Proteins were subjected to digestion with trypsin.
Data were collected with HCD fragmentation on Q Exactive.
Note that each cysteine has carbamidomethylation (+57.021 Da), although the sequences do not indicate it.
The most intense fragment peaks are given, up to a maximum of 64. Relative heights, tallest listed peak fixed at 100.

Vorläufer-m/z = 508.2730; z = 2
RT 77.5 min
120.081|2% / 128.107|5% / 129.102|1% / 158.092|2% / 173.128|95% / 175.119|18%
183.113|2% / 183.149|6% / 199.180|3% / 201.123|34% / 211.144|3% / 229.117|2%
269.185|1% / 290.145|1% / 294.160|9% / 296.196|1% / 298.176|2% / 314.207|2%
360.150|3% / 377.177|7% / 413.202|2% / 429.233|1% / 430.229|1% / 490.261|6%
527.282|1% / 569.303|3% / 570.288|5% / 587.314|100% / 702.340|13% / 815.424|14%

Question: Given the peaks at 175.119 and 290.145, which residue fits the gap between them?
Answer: Measured gap 115.026 versus residue mass 115.027: a match to aspartate (D).

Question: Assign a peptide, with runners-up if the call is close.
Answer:
- SLLDPLSDR (confidence 99%)

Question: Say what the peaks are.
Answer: y1-NH3 = 158.09; a2 = 173.13; y1 = 175.12; b2-H2O = 183.11; internal PL-CO = 183.15; b2 = 201.12; internal PL = 211.14; internal LD = 229.12; y2 = 290.15; y5^2 = 294.16; b3-H2O = 296.20; internal PLS = 298.18; b3 = 314.21; y3-NH3 = 360.15; y3 = 377.18; internal DPLS = 413.20; b4 = 429.23; y4 = 490.26; y5-H2O = 569.30; y5-NH3 = 570.29; y5 = 587.31; y6 = 702.34; y7 = 815.42

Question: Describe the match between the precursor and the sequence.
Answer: The calculated m/z is 508.2746, so the error is -3.1 ppm.